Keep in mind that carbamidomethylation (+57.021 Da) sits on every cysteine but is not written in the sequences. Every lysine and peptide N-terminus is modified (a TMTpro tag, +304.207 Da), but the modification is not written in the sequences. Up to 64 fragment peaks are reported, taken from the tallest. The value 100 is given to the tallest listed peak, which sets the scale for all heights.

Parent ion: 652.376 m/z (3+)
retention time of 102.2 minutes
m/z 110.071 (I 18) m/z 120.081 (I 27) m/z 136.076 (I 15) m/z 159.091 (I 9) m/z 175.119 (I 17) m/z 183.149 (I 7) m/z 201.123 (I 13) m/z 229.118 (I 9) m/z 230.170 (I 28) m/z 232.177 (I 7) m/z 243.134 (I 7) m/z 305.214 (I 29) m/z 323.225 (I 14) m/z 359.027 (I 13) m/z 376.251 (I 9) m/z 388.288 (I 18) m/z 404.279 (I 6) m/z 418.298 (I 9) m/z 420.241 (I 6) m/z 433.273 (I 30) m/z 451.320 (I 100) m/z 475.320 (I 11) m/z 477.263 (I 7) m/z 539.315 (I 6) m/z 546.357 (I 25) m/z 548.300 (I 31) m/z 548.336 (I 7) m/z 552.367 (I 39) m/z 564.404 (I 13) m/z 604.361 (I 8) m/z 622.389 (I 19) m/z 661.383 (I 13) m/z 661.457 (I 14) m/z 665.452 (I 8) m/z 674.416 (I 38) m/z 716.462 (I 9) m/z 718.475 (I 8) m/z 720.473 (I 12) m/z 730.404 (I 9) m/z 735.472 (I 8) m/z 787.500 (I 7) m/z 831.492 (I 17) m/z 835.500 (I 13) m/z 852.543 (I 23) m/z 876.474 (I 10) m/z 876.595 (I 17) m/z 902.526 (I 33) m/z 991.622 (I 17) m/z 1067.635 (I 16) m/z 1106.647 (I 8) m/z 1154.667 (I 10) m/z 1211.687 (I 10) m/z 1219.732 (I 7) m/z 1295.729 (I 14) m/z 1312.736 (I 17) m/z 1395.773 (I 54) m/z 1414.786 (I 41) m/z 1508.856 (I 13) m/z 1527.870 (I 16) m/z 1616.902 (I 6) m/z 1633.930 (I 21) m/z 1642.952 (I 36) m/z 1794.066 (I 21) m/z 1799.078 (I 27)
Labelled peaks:
y1 +K 451.32
y2 +T 552.37
y3 +L 665.45
b1 +Q 433.27
b2 +L 546.36
b3 +Q 674.42
b4 +I 787.50
b5 +D 902.53
cleaved tag 305.21
Proposed sequence: QLQIDIDCLTK
Reliability: firm, 99%
Modified residues: only the fixed ones | Elemental formula: C73[13C]14H149N17[15N]4O26S | Monoisotopic mass: 1954.1054 Da | Intensity explained: 27% | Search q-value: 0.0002 | Source protein: TGF-beta-activated kinase 1 and MAP3K7-binding protein 2 (Tab2, Q99K90) | Protein positions: 601-611 | Organism: Mus musculus | Measured neutral mass: 1954.106 Da | Residues the ladder does not order: I6-C8

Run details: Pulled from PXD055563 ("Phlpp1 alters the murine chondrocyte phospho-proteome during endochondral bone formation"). Origin (species): Mus musculus. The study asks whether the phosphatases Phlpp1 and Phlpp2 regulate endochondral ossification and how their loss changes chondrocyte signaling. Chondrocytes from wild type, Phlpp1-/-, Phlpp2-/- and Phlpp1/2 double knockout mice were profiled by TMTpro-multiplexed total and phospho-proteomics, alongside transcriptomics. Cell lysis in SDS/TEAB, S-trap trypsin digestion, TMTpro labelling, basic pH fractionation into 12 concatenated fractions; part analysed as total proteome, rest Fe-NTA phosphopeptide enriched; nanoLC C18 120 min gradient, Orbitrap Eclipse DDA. Sample details: material: chondrocytes; extract: total protein (unenriched); fraction: 07. The proteins had been digested by trypsin.